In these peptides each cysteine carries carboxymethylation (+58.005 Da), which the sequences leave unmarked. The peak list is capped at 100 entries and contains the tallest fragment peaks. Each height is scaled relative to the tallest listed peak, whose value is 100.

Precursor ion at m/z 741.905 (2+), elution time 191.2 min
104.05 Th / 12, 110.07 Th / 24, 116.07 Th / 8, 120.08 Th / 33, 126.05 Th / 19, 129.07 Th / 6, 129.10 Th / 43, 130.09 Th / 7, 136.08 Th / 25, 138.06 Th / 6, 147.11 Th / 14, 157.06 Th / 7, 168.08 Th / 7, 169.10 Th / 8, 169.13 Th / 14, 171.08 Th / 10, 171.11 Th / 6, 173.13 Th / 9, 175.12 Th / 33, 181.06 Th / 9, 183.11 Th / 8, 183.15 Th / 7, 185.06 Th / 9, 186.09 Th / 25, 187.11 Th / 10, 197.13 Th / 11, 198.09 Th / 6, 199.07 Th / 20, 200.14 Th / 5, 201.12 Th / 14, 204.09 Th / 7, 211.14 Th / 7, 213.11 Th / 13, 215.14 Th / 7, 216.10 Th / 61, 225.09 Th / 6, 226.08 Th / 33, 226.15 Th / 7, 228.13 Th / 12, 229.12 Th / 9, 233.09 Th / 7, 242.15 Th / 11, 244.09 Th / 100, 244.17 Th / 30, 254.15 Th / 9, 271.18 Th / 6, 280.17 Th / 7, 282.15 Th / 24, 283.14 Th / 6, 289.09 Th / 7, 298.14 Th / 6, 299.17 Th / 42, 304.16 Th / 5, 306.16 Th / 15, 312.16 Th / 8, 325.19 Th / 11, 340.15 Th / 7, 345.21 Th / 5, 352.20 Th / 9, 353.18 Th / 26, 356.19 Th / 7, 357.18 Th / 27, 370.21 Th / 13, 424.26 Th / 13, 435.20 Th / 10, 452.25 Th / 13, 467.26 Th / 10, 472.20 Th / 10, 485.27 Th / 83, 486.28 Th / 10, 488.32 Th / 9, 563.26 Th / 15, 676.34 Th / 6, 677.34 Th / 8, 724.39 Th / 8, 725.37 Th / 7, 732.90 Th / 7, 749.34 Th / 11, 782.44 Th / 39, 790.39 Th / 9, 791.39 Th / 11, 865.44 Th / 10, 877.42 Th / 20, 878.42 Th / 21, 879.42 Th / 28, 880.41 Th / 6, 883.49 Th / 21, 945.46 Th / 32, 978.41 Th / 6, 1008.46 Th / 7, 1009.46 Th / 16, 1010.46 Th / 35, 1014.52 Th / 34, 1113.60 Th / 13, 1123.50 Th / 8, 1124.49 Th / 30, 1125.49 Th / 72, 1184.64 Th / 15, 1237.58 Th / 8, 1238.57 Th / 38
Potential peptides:
  QGIAVMTPTVPGSPK: 0.99
Chemical formula: C65H111N17O20S
Theoretical neutral mass: 1481.7912 Da
Explained intensity: 31%
Backbone bonds with an ion: 9 of 14
Neutral mass: 1481.795 Da
Residues the ladder does not order: Q1-G2, P8-V10, P11-S13
Marked peaks: y1 (147.11), y2 (244.17), y5 (485.27), y8 (782.44), y9 (883.49), y10 (1014.52), y11 (1113.60), y12 (1184.64), b2 (186.09), b3 (299.17), b4 (370.21), y1-H2O (129.10), y1-NH3 (130.09), y2-H2O (226.15), y5-H2O (467.26), b2-H2O (168.08), b3-NH3 (282.15), b4-H2O (352.20), b4-NH3 (353.18), b5-NH3 (452.25), a3 (271.18), precursor-H2O²⁺ (732.90), GIA internal (242.15), VPG internal (254.15), M immonium (104.05)

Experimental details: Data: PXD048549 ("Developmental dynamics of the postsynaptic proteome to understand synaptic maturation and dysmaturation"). Species listed for the study: Callithrix jacchus and Mus musculus. The study tracks how the protein composition of the postsynaptic density changes during brain development in mice (2 to 12 weeks) and common marmosets (0 to 24 months) using label-free proteomics of purified postsynaptic density fractions. This dataset holds a single marmoset brain run, so it supports no within-dataset comparison. Recorded for this sample: health: normal; time: adult; extract: postsynaptic density fraction. Proteins were cut into peptides with trypsin. The spectra come from Q Exactive HF-X, and fragmentation was by HCD.